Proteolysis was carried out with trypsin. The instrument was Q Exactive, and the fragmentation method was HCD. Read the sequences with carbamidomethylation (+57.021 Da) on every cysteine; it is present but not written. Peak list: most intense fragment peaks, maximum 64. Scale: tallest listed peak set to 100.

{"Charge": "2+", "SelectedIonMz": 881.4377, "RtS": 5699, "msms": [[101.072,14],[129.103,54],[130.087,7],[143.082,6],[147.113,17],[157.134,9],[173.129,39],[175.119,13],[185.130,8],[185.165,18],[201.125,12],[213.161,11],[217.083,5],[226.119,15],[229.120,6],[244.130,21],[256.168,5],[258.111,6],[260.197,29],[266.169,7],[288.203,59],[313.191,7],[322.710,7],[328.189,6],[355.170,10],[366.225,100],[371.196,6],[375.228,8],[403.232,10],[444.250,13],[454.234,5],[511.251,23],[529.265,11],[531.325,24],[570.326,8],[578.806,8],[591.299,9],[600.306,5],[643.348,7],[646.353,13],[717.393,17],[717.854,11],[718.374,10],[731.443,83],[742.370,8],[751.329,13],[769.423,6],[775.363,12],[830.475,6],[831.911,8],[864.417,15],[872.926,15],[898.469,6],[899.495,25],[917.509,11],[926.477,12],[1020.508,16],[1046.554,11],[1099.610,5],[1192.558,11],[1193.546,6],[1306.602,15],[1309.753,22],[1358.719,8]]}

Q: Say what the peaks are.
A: 147.113 -> y(1), 260.197 -> y(2), 375.228 -> y(3), 591.299 -> y(5), 751.329 -> y(6), 864.417 -> y(7), 1020.508 -> y(9), 1192.558 -> y(11), 1306.602 -> y(12), 717.854 -> y(13)(2+), 775.363 -> y(14)(2+), 831.911 -> y(15)(2+), 213.161 -> b(2), 328.189 -> b(3), 570.326 -> b(5), 742.370 -> b(7), 898.469 -> b(9), 129.103 -> y(1)-18, 130.087 -> y(1)-17, 185.165 -> a(2), 872.926 -> precursor-17(2+)

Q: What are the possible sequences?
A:
* VLDKNGDGVICSEDLK, 0.99

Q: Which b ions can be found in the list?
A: b2, b3, b5, b7 and b9.

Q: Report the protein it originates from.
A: EF-hand domain-containing protein (AXG93_4368s1030, A0A176VXV0), residues 269 to 284; the same sequence is also encoded elsewhere (other genes: 1).

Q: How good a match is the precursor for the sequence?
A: m/z (calc) = 881.4380; error = -0.4 ppm.